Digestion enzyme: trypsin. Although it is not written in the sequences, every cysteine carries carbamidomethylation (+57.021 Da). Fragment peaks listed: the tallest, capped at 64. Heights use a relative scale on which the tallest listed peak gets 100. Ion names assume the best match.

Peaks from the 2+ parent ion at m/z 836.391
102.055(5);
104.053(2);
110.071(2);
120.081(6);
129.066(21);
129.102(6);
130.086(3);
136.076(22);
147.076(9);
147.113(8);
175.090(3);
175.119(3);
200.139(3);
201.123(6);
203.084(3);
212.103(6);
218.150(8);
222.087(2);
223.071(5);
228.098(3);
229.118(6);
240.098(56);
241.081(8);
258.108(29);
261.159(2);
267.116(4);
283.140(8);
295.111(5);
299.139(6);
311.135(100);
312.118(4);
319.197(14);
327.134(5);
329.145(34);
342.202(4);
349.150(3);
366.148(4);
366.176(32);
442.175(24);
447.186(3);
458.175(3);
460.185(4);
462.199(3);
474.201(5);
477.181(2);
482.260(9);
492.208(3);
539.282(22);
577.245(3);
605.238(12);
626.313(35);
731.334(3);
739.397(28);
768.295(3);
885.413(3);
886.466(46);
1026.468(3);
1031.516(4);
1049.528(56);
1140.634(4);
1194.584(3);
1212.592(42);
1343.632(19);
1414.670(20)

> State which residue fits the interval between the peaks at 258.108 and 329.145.
A gap of 71.037 fits alanine (A), residue mass 71.037.

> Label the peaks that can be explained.
147.113: y1 | 218.150: y2 | 319.197: y3 | 482.260: y4 | 539.282: y5 | 626.313: y6 | 739.397: y7 | 886.466: y8 | 1049.528: y9 | 1212.592: y10 | 1343.632: y11 | 1414.670: y12 | 258.108: b2 | 329.145: b3 | 460.185: b4 | 129.102: y1-H2O | 130.086: y1-NH3 | 200.139: y2-H2O | 201.123: y2-NH3 | 1031.516: y9-H2O | 1194.584: y10-H2O | 240.098: b2-H2O | 241.081: b2-NH3 | 311.135: b3-H2O | 312.118: b3-NH3 | 442.175: b4-H2O | 605.238: b5-H2O | 768.295: b6-H2O | 102.055: a1 | 175.090: int AM-CO | 203.084: int AM | 261.159: int FL | 267.116: int MY-CO | 295.111: int MY | 299.139: int YY-CO | 327.134: int YY | 366.148: int AMY | 458.175: int MYY | 474.201: int YYF | 104.053: M immonium | 120.081: F immonium | 136.076: Y immonium

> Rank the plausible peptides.
EQAMYYFLSGYTAK
Assignment confidence: confident, 99%

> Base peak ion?
Ion b3-H2O is the peak at m/z 311.135: the first 3 residues (EQA), charge 1+ after loss of water.

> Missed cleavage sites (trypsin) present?
Missed cleavages: none.

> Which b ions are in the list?
b2, b3 and b4.

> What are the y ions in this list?
y1, y2, y3, y4, y5, y6, y7, y8, y9, y10, y11 and y12.